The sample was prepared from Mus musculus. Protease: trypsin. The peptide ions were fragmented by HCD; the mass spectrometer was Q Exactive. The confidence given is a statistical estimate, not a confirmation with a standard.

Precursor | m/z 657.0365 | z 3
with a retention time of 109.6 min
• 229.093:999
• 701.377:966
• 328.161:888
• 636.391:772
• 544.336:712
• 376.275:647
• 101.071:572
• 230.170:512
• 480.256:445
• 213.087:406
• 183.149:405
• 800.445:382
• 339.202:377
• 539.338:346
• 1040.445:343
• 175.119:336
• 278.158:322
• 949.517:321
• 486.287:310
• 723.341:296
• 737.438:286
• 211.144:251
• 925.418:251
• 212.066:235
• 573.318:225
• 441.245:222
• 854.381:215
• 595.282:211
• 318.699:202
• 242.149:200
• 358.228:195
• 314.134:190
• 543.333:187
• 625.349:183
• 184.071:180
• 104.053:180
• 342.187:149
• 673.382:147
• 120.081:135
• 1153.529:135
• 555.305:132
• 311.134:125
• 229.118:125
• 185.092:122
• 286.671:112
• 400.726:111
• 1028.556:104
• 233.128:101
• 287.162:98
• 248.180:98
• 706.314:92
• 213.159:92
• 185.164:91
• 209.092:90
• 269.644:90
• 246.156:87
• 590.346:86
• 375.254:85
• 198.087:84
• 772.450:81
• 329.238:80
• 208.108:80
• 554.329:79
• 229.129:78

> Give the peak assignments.
| m/z | ion |
|---|---|
| 376.275 | y1 +K[TMT6plex] |
| 539.338 | y2 +Y |
| 636.391 | y3 +P |
| 318.699 | y3++ |
| 737.438 | y4 +T |
| 949.517 | y6 +PD |
| 229.093 | b2 +NN |
| 328.161 | b3 +V |
| 441.245 | b4 +I |
| 554.329 | b5 +L |
| 212.066 | b2-NH3 |
| 311.134 | b3-NH3 |
| 314.134 | PDT internal |
| 339.202 | LQP internal |
| 101.071 | Q immonium |
| 230.170 | whole tag |

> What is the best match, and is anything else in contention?
NNVILQPLQPDTPYK[TMT6plex] - 99%

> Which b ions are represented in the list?
b2, b3, b4 and b5.

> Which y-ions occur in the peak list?
y1, y2, y3, y4 and y6.

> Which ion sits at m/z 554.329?
That's b5 at m/z 554.329, in other words the first 5 residues (NNVIL), charge 1+.